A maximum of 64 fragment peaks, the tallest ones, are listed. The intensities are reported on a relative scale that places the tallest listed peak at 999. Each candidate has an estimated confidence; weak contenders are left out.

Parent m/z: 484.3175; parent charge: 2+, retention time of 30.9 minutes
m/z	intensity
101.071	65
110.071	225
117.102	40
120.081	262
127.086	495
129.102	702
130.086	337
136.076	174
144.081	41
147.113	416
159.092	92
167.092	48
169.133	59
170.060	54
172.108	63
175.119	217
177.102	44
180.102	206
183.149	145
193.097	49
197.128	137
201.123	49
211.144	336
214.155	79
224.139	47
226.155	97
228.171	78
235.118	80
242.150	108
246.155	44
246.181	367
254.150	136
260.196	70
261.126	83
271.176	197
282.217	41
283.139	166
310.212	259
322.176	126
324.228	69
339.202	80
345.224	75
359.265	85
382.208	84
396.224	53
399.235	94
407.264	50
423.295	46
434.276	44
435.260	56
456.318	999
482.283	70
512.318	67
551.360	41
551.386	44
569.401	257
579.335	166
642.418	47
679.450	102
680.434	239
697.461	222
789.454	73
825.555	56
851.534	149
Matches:
1. [+43.0058]-VKQLPLVK (99%)
Mods: carbamylation on the N-terminus
Formula: C45H82N12O11
Share of listed intensity explained: 51%
Protein's organism: Homo sapiens
Precursor neutral mass: 966.620 Da
Residues whose order the peaks leave open: none
Ion assignments: [(101.071, "immonium Q"), (129.102, "y1-H2O"), (130.086, "y1-NH3"), (147.113, "y1"), (228.171, "y2-H2O"), (246.181, "y2"), (254.150, "b2-NH3"), (271.176, "b2"), (310.212, "internal PLV"), (324.228, "internal LPL"), (339.202, "internal QLP"), (359.265, "y3"), (382.208, "b3-NH3"), (399.235, "b3"), (423.295, "internal LPLV"), (456.318, "y4"), (512.318, "b4"), (569.401, "y5"), (680.434, "y6-NH3"), (697.461, "y6"), (825.555, "y7")]

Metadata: Species: Homo sapiens. Conditions of this sample: clinical group: histologically normal; time: adult; material: CD4+ T cells; extract: SDS-PAGE gel protein fractionation; method: gel fractionation, LTQ Orbitrap Velos; fraction: 37. Digestion enzyme: trypsin. The method of fragmentation was HCD.